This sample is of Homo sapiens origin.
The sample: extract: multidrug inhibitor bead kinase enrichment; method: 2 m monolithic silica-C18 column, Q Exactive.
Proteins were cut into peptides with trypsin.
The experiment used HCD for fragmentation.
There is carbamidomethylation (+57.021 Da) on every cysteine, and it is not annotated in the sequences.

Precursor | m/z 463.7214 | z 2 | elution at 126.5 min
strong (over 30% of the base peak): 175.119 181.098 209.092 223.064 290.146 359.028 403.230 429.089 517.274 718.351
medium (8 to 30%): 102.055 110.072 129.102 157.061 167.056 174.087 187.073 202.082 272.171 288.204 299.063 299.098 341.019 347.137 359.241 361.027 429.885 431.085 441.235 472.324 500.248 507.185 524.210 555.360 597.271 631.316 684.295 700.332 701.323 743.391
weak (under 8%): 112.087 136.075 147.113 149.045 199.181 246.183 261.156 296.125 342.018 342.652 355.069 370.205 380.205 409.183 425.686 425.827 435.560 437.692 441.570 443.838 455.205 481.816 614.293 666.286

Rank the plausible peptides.
(pyro)-QPSNNLDR, 0.99

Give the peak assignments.
b2 209.092; y1 175.119; y2 290.146; a2 181.098; y4 517.274; y3 403.230; y6 718.351; b5-NH3 507.185; y6-NH3 701.323; internal SN 202.082; y6-H2O 700.332; y5 631.316; y4-NH3 500.248; b5 524.210; internal SN-CO 174.087; b3 296.125; imm. R-NH3 112.087; p-NH3 2+ 455.205; y5-NH3 614.293

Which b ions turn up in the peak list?
b2, b3 and b5.

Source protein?
Protein kinase C alpha type (PRKCA, P17252), residues 326 to 333.